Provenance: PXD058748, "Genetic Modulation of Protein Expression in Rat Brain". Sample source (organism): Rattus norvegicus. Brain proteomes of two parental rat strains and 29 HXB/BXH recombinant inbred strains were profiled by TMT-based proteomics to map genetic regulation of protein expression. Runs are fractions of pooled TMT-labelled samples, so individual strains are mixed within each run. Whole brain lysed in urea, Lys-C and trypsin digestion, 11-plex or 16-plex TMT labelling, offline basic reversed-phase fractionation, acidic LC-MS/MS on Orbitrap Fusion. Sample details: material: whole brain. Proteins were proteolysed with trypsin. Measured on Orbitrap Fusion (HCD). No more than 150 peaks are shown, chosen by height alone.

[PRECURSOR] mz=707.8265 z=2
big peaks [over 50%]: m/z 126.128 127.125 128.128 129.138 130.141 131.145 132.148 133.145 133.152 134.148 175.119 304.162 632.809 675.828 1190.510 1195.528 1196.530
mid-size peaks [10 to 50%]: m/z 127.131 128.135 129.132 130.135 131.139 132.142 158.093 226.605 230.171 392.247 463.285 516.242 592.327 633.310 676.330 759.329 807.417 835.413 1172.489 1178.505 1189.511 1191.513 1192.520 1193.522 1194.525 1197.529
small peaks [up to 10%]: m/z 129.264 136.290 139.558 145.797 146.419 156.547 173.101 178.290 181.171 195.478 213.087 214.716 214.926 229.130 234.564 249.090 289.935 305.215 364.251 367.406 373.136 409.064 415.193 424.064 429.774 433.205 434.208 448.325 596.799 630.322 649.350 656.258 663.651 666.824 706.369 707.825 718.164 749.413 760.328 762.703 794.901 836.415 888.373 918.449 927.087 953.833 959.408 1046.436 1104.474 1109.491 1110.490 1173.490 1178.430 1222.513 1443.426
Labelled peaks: tag reporter 126.128 | tag reporter 127.125 | tag reporter 127.131 | tag reporter 128.128 | tag reporter 128.135 | tag reporter 129.132 | tag reporter 129.138 | tag reporter 130.135 | tag reporter 130.141 | tag reporter 131.139 | tag reporter 131.145 | tag reporter 132.142 | tag reporter 132.148 | tag reporter 133.145 | tag reporter 133.152 | tag reporter 134.148 | y_1-NH3 158.093 | y_1 175.119 | y_2 304.162 | cleaved tag 305.215 | a_1 364.251 | internal EGGE 373.136 | b_1 392.247 | y_3-H2O 415.193 | y_3 433.205 | y_3 M+1 434.208 | b_2 463.285 | y_4-CH4SO 516.242 | b_3 592.327 | b_4 649.350 | precursor-CH4SO^2 675.828 | precursor-CH4SO^2 M+1 676.330 | precursor^2 707.825 | y_7-CH4SO 759.329 | y_7-CH4SO M+1 760.328 | a_6 807.417 | b_6 835.413 | b_6 M+1 836.415 | y_8-CH4SO 888.373 | b_7-CH4SO 918.449 | y_9-CH4SO 959.408 | b_9-H2O 1222.513
Leading candidate: [TMTpro]-SAEGGEM[Oxidation]EER
Assignment confidence: 99%
Mods: a TMTpro tag on the N-terminus and oxidation on M7; Elemental formula: C49[13C]7H92N14[15N]2O24S; Share of listed intensity explained: 68%; Bond coverage: 8 of 9; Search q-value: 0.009; Protein's organism: Rattus norvegicus; Order not fixed by the main ion series: G5-E6